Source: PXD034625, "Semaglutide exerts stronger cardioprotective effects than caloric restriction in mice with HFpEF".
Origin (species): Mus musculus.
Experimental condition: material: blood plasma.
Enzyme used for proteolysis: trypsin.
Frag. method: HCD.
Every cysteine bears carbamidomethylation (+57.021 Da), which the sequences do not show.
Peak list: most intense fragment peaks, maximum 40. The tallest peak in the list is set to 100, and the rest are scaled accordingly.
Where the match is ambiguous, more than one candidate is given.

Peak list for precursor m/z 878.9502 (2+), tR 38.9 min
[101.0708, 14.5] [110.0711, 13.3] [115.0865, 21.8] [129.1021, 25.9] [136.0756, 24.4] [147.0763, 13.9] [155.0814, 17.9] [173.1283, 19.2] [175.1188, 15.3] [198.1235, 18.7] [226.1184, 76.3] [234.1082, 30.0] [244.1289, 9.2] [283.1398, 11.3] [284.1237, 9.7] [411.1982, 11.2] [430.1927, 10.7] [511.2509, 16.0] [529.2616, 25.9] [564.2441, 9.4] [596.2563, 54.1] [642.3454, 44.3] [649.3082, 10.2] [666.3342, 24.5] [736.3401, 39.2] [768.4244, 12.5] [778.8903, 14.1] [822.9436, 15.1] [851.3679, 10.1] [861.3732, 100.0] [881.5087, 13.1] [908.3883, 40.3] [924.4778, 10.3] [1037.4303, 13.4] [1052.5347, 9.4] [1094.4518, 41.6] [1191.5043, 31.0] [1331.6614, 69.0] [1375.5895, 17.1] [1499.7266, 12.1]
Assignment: SLPQPQKVN[+0.9840]SILGCSQ
Reliability: unlikely, 35%
Not ruled out: SLPQPQ[+0.9840]KVNSILGCSQ (unlikely, 30%)
The fragments leave the site open.
Peak labels (best match):
  861.3732 y8-H2O
  1331.6614 y12
  234.1082 y2
  666.3342 y12²⁺
  173.1283 a2
  101.0708 immonium Q
  778.8903 y14²⁺
  147.0763 y1
  564.2441 y5